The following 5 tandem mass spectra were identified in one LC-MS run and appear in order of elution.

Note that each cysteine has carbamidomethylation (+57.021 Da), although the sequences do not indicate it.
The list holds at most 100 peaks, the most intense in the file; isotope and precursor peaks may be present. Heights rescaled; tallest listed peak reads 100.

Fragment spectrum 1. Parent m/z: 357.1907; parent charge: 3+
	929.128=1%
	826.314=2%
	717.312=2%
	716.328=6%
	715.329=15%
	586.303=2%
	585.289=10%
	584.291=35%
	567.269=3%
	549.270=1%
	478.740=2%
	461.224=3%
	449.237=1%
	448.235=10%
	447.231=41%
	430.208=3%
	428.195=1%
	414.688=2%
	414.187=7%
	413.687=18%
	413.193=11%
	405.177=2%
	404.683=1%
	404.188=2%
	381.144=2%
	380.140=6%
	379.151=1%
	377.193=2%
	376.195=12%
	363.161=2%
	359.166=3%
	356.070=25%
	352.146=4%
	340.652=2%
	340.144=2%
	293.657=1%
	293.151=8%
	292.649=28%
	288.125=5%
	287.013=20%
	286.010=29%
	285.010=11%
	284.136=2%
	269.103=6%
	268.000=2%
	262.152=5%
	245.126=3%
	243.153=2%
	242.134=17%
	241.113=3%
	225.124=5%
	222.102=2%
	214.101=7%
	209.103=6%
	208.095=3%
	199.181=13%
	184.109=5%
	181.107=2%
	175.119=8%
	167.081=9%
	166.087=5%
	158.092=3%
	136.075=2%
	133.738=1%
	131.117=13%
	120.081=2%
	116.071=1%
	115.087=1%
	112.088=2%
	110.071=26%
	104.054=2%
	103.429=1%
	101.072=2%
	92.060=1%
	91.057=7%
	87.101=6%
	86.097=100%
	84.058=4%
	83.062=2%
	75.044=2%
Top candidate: ILQMHANSR (0.99)
What each peak is: 86.097 [immonium L/I], 87.101 [immonium L/I M+1], 101.072 [immonium Q], 104.054 [immonium M], 110.071 [immonium H], 112.088 [immonium R-NH3], 158.092 [y1-NH3], 175.119 [y1], 181.107 [internal-HA-CO], 199.181 [a2], 209.103 [internal-HA], 245.126 [y2-NH3], 262.152 [y2], 284.136 [y5-NH3++], 292.649 [y5++], 293.151 [y5++ M+1], 340.144 [internal-MHA], 359.166 [y3-NH3], 376.195 [y3], 413.193 [y7-H2O++], 413.687 [y7-NH3++], 414.187 [y7-NH3++ M+1], 414.688 [y7-NH3++ M+2], 430.208 [y4-NH3], 447.231 [y4], 448.235 [y4 M+1], 449.237 [y4 M+2], 478.740 [y8++], 567.269 [y5-NH3], 584.291 [y5], 585.289 [y5 M+1], 715.329 [y6], 716.328 [y6 M+1]

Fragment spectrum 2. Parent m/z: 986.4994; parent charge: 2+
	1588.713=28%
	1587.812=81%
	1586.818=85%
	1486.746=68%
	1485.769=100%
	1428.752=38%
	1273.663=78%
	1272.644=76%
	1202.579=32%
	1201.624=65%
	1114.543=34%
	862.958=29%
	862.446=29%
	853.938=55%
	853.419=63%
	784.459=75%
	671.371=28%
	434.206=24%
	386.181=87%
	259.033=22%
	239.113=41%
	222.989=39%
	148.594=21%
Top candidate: TFHTGGVASNTDITQGLPR (0.90)
What each peak is: 239.113 [internal-HT], 386.181 [b3], 671.371 [y6], 784.459 [y7], 853.419 [y17-H2O++], 853.938 [y17-NH3++], 862.446 [y17++], 1201.624 [y11], 1272.644 [y12], 1428.752 [y14], 1485.769 [y15], 1586.818 [y16], 1587.812 [y16 M+1]

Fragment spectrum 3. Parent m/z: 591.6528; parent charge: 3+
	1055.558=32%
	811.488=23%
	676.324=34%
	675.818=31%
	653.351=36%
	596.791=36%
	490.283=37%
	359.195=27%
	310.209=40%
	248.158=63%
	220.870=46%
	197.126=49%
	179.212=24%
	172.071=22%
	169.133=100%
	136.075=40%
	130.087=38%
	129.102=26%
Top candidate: IPVLSAHSESVYIETK (0.90)
What each peak is: 129.102 [y1-H2O], 130.087 [y1-NH3], 136.075 [immonium Y], 169.133 [internal-PV-CO], 197.126 [internal-PV], 248.158 [y2], 310.209 [b3], 490.283 [y4], 596.791 [y10++], 653.351 [y5], 675.818 [y12++], 676.324 [y12++ M+1]

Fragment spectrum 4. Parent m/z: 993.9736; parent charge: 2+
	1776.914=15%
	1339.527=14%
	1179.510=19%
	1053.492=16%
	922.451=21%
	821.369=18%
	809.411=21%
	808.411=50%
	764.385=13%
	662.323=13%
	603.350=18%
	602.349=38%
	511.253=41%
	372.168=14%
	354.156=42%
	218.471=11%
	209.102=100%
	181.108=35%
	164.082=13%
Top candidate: HAYNYTAIMNPTVNSYK (0.90)
What each peak is: 181.108 [a2], 209.102 [b2], 354.156 [b3-H2O], 372.168 [b3], 511.253 [y4], 808.411 [y7], 809.411 [y7 M+1], 821.369 [b7], 922.451 [y8], 1053.492 [y9], 1179.510 [b10]

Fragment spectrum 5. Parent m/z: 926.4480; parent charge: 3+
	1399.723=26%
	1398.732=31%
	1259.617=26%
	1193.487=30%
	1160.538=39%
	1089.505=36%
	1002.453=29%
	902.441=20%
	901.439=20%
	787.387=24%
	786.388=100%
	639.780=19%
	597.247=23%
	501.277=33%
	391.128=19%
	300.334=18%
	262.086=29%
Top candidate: NM[Oxidation]ITGAAQM[Oxidation]DGAILVVASTDGPMPQTR (0.90)
What each peak is: 262.086 [b2], 391.128 [internal-QM[Oxidation]D], 501.277 [y4], 786.388 [y7], 787.387 [y7 M+1], 1002.453 [y9], 1089.505 [y10], 1160.538 [y11], 1193.487 [b12], 1259.617 [y12]

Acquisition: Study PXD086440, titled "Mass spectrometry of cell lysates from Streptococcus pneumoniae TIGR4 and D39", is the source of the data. Species in the dataset: Streptococcus pneumoniae TIGR4 and Streptococcus pneumoniae D39. Sample details: strain: D39; genotype: wild type; material: cell lysate; extract: size-exclusion fractions 4-5, >10 kDa, SDS-PAGE band. Digestion enzyme: trypsin. Which instrument? Q Exactive HF.